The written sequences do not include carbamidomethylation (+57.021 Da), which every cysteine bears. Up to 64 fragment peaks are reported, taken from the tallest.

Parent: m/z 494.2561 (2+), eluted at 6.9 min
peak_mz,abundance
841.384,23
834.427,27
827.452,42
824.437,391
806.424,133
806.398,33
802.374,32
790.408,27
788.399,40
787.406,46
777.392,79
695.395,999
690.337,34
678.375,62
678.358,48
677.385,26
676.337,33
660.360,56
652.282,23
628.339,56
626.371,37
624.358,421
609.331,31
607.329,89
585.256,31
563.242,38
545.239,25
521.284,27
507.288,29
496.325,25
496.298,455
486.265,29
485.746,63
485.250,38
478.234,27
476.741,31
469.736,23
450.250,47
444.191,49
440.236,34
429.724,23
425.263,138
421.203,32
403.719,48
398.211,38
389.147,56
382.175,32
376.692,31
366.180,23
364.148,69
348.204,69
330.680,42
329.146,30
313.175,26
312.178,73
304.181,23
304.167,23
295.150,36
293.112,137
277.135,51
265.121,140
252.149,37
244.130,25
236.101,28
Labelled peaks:
y2 +HR 312.178
y3 +I 425.263
y4 +A 496.298
y5 +Q 624.358
y6 +A 695.395
y6^2 348.204
y7 +E 824.437
b2 +YE 293.112
b3 +A 364.148
b5 +QA 563.242
b6 +I 676.337
y2-NH3 295.150
y5-NH3 607.329
y5-NH3^2 304.167
y6-NH3 678.375
y7-H2O 806.424
y7-H2O^2 403.719
b5-H2O 545.239
a2 265.121
parent-H2O^2 485.250
parent-NH3^2 485.746
int. EAQ 329.146
int. QAIH 450.250
Matches: {"YEAQAIHR": "99%"}
Chemical formula: C43H66N14O13; Monoisotopic mass: 986.4934 Da; Intensity explained: 71%; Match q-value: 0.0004; Order not shown by the fragments: H7-R8

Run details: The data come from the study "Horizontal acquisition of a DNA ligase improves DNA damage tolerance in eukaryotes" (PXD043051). Origin (species): Adineta vaga. The sample: material: whole animal soluble protein extract. Cleaved with trypsin. What were the spectra measured on? timsTOF Pro.